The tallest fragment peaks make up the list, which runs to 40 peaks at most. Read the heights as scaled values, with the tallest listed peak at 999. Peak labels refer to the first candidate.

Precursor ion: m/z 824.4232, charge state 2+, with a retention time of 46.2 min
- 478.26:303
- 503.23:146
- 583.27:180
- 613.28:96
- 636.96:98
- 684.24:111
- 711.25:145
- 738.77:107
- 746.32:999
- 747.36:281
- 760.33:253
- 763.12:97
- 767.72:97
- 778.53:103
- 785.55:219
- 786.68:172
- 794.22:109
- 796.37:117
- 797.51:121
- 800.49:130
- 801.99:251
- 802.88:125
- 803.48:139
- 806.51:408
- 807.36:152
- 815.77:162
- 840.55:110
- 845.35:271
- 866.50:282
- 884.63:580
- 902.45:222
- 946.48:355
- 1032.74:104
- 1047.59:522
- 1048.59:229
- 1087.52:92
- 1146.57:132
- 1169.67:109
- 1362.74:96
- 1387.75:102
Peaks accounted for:
- 503.23: y4
- 746.32: y6
- 845.35: y7
- 946.48: y8
- 1047.59: y9
- 1146.57: y10
- 1362.74: y12
- 803.48: b8
- 902.45: b9
- 1387.75: b13
- 613.28: y5-H2O
- 583.27: b6-H2O
- 684.24: b7-H2O
- 747.36: y6 13C
- 1048.59: y9 13C
Best candidate: ATLTDVTTVN(deam)QEINK
Est. probability: 75%
Also possible: ATLTDVTTVNQ(deam)EINK (prob. 20%)
Same sequence; the site is what is uncertain.
Precursor neutral mass: 1646.832 Da

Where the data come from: The sample under study is from Clostridioides difficile 050-P50-2011. Sample conditions: material: cells (cytoplasmic proteome); genotype: wild type; treatment: low iron; dose: 0.2 µM iron; time: exponential growth phase; medium: Clostridium difficile minimal medium (CDMM). The digesting enzyme was trypsin. Recorded with CID fragmentation (instrument: LTQ Orbitrap Elite). Fragment masses are of low resolution, good to about 0.5 m/z.